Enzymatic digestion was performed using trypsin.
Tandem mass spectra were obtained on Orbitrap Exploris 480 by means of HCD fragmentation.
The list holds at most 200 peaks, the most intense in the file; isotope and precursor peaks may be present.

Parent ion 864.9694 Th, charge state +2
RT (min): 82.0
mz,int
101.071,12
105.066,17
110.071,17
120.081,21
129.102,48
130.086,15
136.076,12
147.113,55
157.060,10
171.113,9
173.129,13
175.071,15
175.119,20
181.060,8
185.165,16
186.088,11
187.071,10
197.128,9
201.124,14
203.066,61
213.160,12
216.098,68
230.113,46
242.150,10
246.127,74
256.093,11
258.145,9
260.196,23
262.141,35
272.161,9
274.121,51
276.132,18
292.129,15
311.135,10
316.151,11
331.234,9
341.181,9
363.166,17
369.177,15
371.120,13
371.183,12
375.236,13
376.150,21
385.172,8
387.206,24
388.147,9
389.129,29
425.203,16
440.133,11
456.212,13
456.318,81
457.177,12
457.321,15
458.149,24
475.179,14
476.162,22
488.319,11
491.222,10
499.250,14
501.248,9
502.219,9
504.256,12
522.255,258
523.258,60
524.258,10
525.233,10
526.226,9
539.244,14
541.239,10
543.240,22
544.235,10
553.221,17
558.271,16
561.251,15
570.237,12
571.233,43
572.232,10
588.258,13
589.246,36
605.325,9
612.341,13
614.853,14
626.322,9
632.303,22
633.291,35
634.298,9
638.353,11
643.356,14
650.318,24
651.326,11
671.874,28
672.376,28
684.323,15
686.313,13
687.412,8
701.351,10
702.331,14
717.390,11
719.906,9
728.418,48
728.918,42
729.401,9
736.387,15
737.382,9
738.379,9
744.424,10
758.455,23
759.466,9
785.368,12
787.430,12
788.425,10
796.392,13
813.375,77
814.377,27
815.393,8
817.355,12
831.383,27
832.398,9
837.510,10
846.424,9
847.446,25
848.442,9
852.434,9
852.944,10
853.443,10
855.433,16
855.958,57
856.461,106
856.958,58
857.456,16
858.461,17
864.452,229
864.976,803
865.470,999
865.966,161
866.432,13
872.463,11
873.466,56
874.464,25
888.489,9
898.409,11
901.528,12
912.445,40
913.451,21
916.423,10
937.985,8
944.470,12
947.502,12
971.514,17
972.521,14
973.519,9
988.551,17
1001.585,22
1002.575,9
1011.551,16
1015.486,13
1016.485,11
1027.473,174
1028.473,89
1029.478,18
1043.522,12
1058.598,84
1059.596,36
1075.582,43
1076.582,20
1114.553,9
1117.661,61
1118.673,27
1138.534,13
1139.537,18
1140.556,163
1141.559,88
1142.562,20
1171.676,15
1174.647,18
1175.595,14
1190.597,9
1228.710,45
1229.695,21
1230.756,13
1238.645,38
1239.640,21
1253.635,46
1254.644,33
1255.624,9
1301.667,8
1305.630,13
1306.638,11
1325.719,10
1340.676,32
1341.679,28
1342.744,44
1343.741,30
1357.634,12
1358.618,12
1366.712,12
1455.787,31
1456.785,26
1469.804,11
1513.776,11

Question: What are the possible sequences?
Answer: C[Carbamidomethyl]ILNGLGKDAAQIISR
Confidence: very likely

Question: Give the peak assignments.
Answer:
- imm(Q), 101.07
- y_1, 175.12
- a_2, 246.13
- b_2, 274.12
- y_3, 375.24
- b_3, 387.21
- y_4, 488.32
- b_4, 501.25
- b_5-NH3, 541.24
- b_5, 558.27
- y_12²⁺, 614.85
- y_13²⁺, 671.87
- y_13²⁺ M+1, 672.38
- y_6, 687.41
- y_14-NH3²⁺, 719.91
- y_14²⁺, 728.42
- y_14²⁺ M+1, 728.92
- y_7, 758.46
- precursor-H2O²⁺, 855.96
- b_8, 856.46
- precursor²⁺, 864.98
- precursor²⁺ M+1, 865.47
- precursor²⁺ M+2, 865.97
- y_8, 873.47
- y_8 M+1, 874.46
- b_9, 971.51
- b_9 M+1, 972.52
- b_9 M+2, 973.52
- y_9, 1001.59
- y_10, 1058.60
- y_10 M+1, 1059.60
- y_11, 1171.68
- y_12, 1228.71
- y_13-NH3, 1325.72
- y_13, 1342.74
- y_13 M+1, 1343.74
Probable second peptide in the scan: SDANSLIDVYQPYDK, 2+, precursor 864.41. Ions: y_1 147.11, b_2 203.07, y_2 262.14, b_4 388.15, y_3 425.20, b_5 475.18, y_4 522.26, y_5 650.32, b_7 701.35, y_6 813.38, y_7 912.45, y_8 1027.47, y_9 1140.56, y_10 1253.64, y_11 1340.68